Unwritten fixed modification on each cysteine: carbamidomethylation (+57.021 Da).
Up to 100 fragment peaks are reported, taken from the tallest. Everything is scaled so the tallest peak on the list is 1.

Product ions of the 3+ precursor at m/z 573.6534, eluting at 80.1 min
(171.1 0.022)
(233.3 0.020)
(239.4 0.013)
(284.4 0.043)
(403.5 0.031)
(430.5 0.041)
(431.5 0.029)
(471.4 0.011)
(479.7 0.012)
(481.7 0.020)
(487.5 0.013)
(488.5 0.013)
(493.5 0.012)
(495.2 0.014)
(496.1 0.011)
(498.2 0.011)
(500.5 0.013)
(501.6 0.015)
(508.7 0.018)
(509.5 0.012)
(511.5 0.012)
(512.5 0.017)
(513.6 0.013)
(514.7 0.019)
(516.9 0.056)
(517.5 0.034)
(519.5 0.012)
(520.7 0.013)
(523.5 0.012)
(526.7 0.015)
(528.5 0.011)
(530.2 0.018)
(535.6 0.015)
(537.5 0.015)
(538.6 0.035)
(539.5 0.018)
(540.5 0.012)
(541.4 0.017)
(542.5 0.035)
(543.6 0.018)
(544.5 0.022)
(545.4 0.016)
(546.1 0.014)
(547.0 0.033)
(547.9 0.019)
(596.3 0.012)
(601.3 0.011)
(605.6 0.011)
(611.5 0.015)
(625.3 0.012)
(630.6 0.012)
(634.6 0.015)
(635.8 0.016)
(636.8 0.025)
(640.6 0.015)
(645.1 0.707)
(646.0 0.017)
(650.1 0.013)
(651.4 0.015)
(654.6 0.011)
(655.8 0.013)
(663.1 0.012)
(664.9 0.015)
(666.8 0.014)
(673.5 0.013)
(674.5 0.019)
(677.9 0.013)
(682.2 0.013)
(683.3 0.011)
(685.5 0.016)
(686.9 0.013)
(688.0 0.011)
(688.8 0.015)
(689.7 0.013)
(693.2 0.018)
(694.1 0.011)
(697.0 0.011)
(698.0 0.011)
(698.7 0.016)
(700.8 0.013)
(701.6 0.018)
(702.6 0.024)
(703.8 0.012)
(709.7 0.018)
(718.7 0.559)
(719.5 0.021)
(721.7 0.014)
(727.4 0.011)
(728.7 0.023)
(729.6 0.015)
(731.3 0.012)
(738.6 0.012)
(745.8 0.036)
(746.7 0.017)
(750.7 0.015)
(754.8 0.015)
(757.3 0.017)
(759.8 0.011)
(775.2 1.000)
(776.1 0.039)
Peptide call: AVLFPDGQAVGEKIFK
Estimated confidence: high
Modifications: none; Molecular formula: C81H127N19O22; Bond coverage: 3 of 15; Observed mass: 1717.938 Da; Residues the ladder does not order: A1-V2, P5-K16
Fragment ions: y14++ 775.2, y12++ 645.1, y13++ 718.7, b3 284.4, y12+++ 430.5, a4 403.5, b2 171.1

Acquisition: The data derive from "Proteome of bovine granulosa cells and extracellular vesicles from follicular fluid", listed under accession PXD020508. organism=Bos taurus. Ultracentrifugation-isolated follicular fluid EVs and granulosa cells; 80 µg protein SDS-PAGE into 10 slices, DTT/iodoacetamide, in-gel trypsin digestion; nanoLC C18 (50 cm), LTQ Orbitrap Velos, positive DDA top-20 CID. Experimental condition: material: follicular fluid extracellular vesicles; setting: small antral follicles 3-6 mm; extract: SDS-PAGE 10 bands, in-gel trypsin digest. Peptides were produced with trypsin as the protease. Recorded on LTQ Orbitrap Velos. Fragment m/z values are accurate only to about 0.5.